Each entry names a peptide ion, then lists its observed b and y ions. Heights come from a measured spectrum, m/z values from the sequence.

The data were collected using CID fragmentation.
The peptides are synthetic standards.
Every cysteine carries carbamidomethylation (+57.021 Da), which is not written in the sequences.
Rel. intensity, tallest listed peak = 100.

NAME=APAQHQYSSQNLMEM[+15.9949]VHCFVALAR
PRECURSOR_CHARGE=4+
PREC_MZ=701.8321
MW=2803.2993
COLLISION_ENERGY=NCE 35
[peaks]
240.134	0.6 <b3>;
246.156	0.9 <y2>;
253.130	0.5 <b5^2+>;
265.176	0.3 <y5^2+>;
317.159	0.6 <b6^2+>;
325.173	0.2 <y8^3+>;
358.196	0.4 <y9^3+>;
359.240	2.1 <y3>;
368.193	1.0 <b4>;
398.690	5.3 <b7^2+>;
407.207	0.4 <y10^3+>;
418.726	2.1 <y7^2+>;
430.277	2.4 <y4>;
442.206	5.2 <b8^2+>;
450.222	1.6 <y11^3+>;
487.255	3.6 <y8^2+>;
493.902	7.4 <y12^3+>;
505.252	5.5 <b5>;
529.346	1.8 <y5>;
531.596	3.9 <y13^3+>;
549.752	10.8 <b10^2+>;
569.611	3.5 <y14^3+>;
606.773	31.1 <b11^2+>;
610.307	9.4 <y10^2+>;
612.297	9.2 <y15^3+>;
633.310	6.4 <b6>;
641.308	9.4 <y16^3+>;
663.315	42.2 <b12^2+>;
670.318	9.9 <y17^3+>;
674.829	27.3 <y11^2+>;
676.414	4.3 <y6>;
710.305	1.0 <b18^3+>;
724.673	2.8 <y18^3+>;
728.836	4.4 <b13^2+>;
740.349	100.0 <y12^2+>;
759.328	3.0 <b19^3+>;
767.359	1.7 <y19^3+>;
792.350	2.4 <b20^3+>;
793.357	2.9 <b14^2+>;
796.891	23.9 <y13^2+>;
836.445	3.6 <y7>;
853.724	54.8 <b22^3+>;
853.912	54.8 <y14^2+>;
877.403	1.8 <b23^3+>;
879.410	12.8 <y22^3+>;
883.406	5.7 <b8>;
911.761	3.6 <y23^3+>;
916.409	2.5 <b16^2+>;
917.942	11.2 <y15^2+>;
961.458	12.4 <y16^2+>;
970.438	6.1 <b9>;
973.504	1.7 <y8>;
1004.974	9.6 <y17^2+>;
1072.572	1.2 <y9>;
1086.505	2.9 <y18^2+>;
1098.496	3.6 <b10>;
1138.488	1.2 <b19^2+>;
1150.535	0.9 <y19^2+>;
1212.539	0.8 <b11>;
1219.064	0.9 <y20^2+>;
1219.607	0.9 <y10>;
1223.541	1.2 <b21^2+>;
1325.623	0.3 <b12>;
1348.650	0.3 <y11>;
1479.691	0.4 <y12>

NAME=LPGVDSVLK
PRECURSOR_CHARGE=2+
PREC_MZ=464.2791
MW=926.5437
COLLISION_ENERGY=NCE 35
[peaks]
147.113	0.6 <y1>;
211.144	3.7 <b2>;
260.197	0.4 <y2>;
268.166	0.4 <b3>;
281.166	0.1 <y5^2+>;
359.211	0.5 <y7^2+>;
359.265	0.5 <y3>;
367.234	1.7 <b4>;
407.737	100.0 <y8^2+>;
446.297	2.9 <y4>;
482.261	1.6 <b5>;
561.324	4.5 <y5>;
569.293	0.2 <b6>;
660.393	1.0 <y6>;
668.361	0.9 <b7>;
717.414	21.2 <y7>;
781.445	1.0 <b8>;
814.467	8.6 <y8>

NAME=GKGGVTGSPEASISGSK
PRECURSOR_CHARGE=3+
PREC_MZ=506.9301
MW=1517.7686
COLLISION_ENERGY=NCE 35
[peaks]
146.087	0.1 <y3^2+>;
147.113	0.2 <y1>;
186.124	1.5 <b2>;
200.121	0.1 <b5^2+>;
234.145	0.4 <y2>;
243.145	0.2 <b3>;
246.145	0.5 <y5^2+>;
250.645	0.4 <b6^2+>;
279.156	0.2 <b7^2+>;
289.661	1.3 <y6^2+>;
291.166	5.4 <y3>;
300.167	2.5 <b4>;
322.672	3.5 <b8^2+>;
325.179	4.5 <y7^2+>;
371.198	1.7 <b9^2+>;
378.198	14.7 <y4>;
399.235	4.9 <b5>;
435.719	10.4 <b10^2+>;
438.227	100.0 <y9^2+>;
471.238	9.2 <b11^2+>;
481.743	5.6 <y10^2+>;
491.282	10.1 <y5>;
500.283	6.5 <b6>;
514.754	0.6 <b12^2+>;
557.304	4.7 <b7>;
560.778	2.5 <y12^2+>;
571.296	5.7 <b13^2+>;
578.314	20.5 <y6>;
610.312	0.4 <y13^2+>;
614.812	5.5 <b14^2+>;
638.823	0.4 <y14^2+>;
643.323	0.7 <b15^2+>;
644.336	37.7 <b8>;
649.352	20.5 <y7>;
667.333	1.4 <y15^2+>;
686.839	1.1 <b16^2+>;
731.381	0.4 <y16^2+>;
741.389	0.1 <b9>;
778.394	5.1 <y8>;
870.432	3.2 <b10>;
875.447	8.1 <y9>;
941.469	0.8 <b11>;
962.479	0.2 <y10>;
1019.500	0.2 <y11>;
1028.501	0.2 <b12>;
1120.548	0.1 <y12>

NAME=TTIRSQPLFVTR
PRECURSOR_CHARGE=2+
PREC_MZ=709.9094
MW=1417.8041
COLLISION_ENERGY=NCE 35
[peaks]
203.103	4.0 <b2>;
276.167	11.5 <y2>;
344.193	2.1 <b6^2+>;
375.235	17.8 <y3>;
392.719	4.0 <b7^2+>;
449.261	5.4 <b8^2+>;
472.288	28.9 <b4>;
474.269	3.3 <y8^2+>;
522.303	25.9 <y4>;
522.795	25.9 <b9^2+>;
552.320	12.3 <y9^2+>;
559.320	27.3 <b5>;
572.330	4.8 <b10^2+>;
608.862	39.0 <y10^2+>;
622.854	14.6 <b11^2+>;
635.388	14.0 <y5>;
659.385	15.6 <y11^2+>;
687.378	62.5 <b6>;
732.440	100.0 <y6>;
784.431	3.8 <b7>;
860.499	29.1 <y7>;
897.515	41.6 <b8>;
947.531	93.3 <y8>;
1044.584	81.1 <b9>;
1103.632	4.7 <y9>;
1143.652	33.4 <b10>;
1216.716	7.4 <y10>;
1244.700	33.0 <b11>;
1317.764	0.4 <y11>

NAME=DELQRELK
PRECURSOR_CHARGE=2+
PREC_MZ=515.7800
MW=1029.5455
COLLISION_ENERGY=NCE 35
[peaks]
147.113	2.1 <y1>;
245.077	14.1 <b2>;
260.197	33.8 <y2>;
273.174	0.1 <y4^2+>;
321.664	0.6 <b5^2+>;
337.203	1.4 <y5^2+>;
358.161	2.6 <b3>;
386.185	2.5 <b6^2+>;
389.239	1.7 <y3>;
393.745	37.5 <y6^2+>;
442.727	1.0 <b7^2+>;
458.267	100.0 <y7^2+>;
486.219	1.8 <b4>;
545.341	12.1 <y4>;
642.321	5.8 <b5>;
673.399	16.5 <y5>;
771.363	74.1 <b6>;
786.483	12.6 <y6>;
884.447	36.8 <b7>;
915.526	0.1 <y7>

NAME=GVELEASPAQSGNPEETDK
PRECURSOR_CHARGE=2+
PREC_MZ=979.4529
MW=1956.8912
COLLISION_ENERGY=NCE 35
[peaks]
286.140	0.6 <b3>;
363.187	6.0 <y3>;
399.224	2.7 <b4>;
488.715	0.1 <y9^2+>;
492.230	5.3 <y4>;
528.266	4.8 <b5>;
588.262	0.5 <y11^2+>;
599.304	10.0 <b6>;
621.273	1.0 <y5>;
636.789	2.4 <y12^2+>;
680.305	2.1 <y13^2+>;
686.336	24.6 <b7>;
718.325	47.8 <y6>;
780.345	1.7 <y15^2+>;
783.388	1.4 <b8>;
832.368	6.6 <y7>;
836.887	7.7 <y16^2+>;
854.425	4.8 <b9>;
889.390	15.7 <y8>;
901.408	6.0 <y17^2+>;
976.422	0.1 <y9>;
982.484	0.2 <b10>;
1069.516	7.7 <b11>;
1104.480	7.2 <y10>;
1126.537	3.3 <b12>;
1175.517	4.1 <y11>;
1240.580	22.6 <b13>;
1272.570	100.0 <y12>;
1337.633	0.6 <b14>;
1359.602	41.1 <y13>;
1430.639	20.1 <y14>;
1466.676	3.9 <b15>;
1559.682	5.5 <y15>;
1595.718	5.3 <b16>;
1672.766	0.5 <y16>;
1696.766	1.9 <b17>;
1801.809	0.1 <y17>;
1811.793	1.9 <b18>

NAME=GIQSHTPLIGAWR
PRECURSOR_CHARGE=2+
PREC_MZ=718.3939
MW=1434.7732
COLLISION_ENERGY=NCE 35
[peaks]
299.171	2.0 <b3>;
358.216	0.9 <y6^2+>;
361.185	4.2 <b7^2+>;
361.198	4.2 <y2>;
386.203	3.0 <b4>;
432.235	2.7 <y3>;
457.266	2.5 <y8^2+>;
474.269	0.6 <b9^2+>;
489.257	19.9 <y4>;
523.262	13.2 <b5>;
525.796	5.5 <y9^2+>;
538.298	0.4 <b11^2+>;
569.312	7.0 <y10^2+>;
602.341	8.0 <y5>;
624.310	76.5 <b6>;
631.338	0.9 <b12^2+>;
633.341	8.0 <y11^2+>;
689.883	5.3 <y12^2+>;
812.478	100.0 <y7>;
834.447	4.5 <b8>;
913.525	54.8 <y8>;
947.531	13.4 <b9>;
1004.552	1.8 <b10>;
1050.584	16.2 <y9>;
1075.589	4.6 <b11>;
1137.616	15.9 <y10>;
1261.669	3.6 <b12>;
1265.675	0.9 <y11>

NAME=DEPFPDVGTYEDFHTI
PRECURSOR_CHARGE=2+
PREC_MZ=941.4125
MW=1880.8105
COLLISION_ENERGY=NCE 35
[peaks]
342.130	2.6 <b3>;
370.208	0.6 <y3>;
489.198	4.3 <b4>;
513.232	0.5 <y8^2+>;
517.277	2.7 <y4>;
586.251	0.9 <b5>;
591.277	0.9 <y10^2+>;
632.304	3.2 <y5>;
697.317	19.1 <y12^2+>;
701.278	1.1 <b6>;
761.346	6.6 <y6>;
800.346	10.1 <b7>;
819.378	100.0 <y14^2+>;
825.341	2.4 <b14^2+>;
857.368	3.2 <b8>;
875.865	15.4 <b15^2+>;
883.899	8.5 <y15^2+>;
924.410	11.2 <y7>;
958.415	3.1 <b9>;
1025.457	2.3 <y8>;
1082.479	25.0 <y9>;
1121.479	4.7 <b10>;
1181.547	5.3 <y10>;
1250.521	1.9 <b11>;
1296.574	3.0 <y11>;
1365.548	2.0 <b12>;
1393.627	32.1 <y12>;
1512.617	1.4 <b13>;
1540.695	0.6 <y13>;
1637.748	0.5 <y14>;
1649.675	0.5 <b14>